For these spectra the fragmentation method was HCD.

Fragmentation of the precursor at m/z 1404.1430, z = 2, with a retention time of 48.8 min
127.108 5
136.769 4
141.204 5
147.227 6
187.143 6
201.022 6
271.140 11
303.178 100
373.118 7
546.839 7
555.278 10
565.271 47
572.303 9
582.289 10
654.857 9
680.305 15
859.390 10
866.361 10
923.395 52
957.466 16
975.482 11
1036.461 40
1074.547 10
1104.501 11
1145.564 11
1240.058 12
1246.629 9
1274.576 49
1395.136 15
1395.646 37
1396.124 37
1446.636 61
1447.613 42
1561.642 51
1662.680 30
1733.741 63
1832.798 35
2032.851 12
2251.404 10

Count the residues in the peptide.
It has 26 residues.

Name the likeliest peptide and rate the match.
TIDNGVFEVVATN(+0.98)GDTHLGGEDFDQR (confidence 0.99)

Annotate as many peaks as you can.
y2 +QR = 303.178; y4 +FD = 565.271; y5 +D = 680.305; y7 +GE = 866.361; y8 +G = 923.395; y9 +L = 1036.461; y11 +TH = 1274.576; y13 +GD = 1446.636; y14 +N(+0.98) = 1561.642; y15 +T = 1662.680; y16 +A = 1733.741; y17 +V = 1832.798; y20(2+) +FEV = 1104.501; b9 = 975.482; b10 +V = 1074.547; b11 +A = 1145.564; b12 +T = 1246.629; b6-H2O = 582.289; b8-NH3 = 859.390; b9-H2O = 957.466; a2 = 187.143; precursor-H2O(2+) = 1395.136; precursor-NH3(2+) = 1395.646; int. NGV = 271.140

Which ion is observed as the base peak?
mz=303.178; ion=y2; description=the last 2 residues (QR), charge 1+

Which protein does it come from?
Endoplasmic reticulum chaperone BiP (HSPA5, P11021), residues 236 to 261.

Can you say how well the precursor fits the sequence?
The calculated value is m/z 1404.1414, and the resulting error is +1.2 ppm.